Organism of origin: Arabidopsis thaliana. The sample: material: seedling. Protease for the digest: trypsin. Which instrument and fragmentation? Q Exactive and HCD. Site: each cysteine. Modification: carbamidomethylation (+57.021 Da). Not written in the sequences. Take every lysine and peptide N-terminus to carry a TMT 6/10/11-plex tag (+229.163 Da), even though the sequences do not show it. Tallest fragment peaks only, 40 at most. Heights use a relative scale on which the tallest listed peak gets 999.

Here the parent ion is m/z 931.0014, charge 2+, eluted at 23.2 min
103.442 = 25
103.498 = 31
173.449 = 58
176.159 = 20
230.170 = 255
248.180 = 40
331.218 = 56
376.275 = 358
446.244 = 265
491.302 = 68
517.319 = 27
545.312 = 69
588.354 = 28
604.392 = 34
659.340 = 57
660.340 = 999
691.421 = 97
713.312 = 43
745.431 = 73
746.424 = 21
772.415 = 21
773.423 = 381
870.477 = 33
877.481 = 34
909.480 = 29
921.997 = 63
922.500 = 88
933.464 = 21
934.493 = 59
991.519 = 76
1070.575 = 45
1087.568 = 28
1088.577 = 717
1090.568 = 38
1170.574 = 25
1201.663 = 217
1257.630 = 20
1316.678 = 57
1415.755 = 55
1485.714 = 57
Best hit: TDVDIPGGGESLDK - confident
Error: +0.0 ppm; Backbone bonds with an ion: 12 of 13; Protein match: Phosphoglycerate mutase-like protein 4 (At3g50520, Q9SCS3); Taxon: Arabidopsis thaliana; Order not fixed by the main ion series: G9-E10
Peak annotations: [(230.170, "cleaved tag"), (331.218, "b1"), (376.275, "y1"), (446.244, "b2"), (491.302, "y2"), (517.319, "a3"), (545.312, "b3"), (604.392, "y3"), (660.340, "b4"), (691.421, "y4"), (745.431, "a5"), (773.423, "b5"), (870.477, "b6"), (877.481, "y6"), (909.480, "b7-H2O"), (921.997, "prec-H2O^2"), (922.500, "prec-H2O^2 iso1"), (934.493, "y7"), (991.519, "y8"), (1070.575, "y9-H2O"), (1088.577, "y9"), (1170.574, "b10"), (1201.663, "y10"), (1316.678, "y11"), (1415.755, "y12"), (1485.714, "b13")]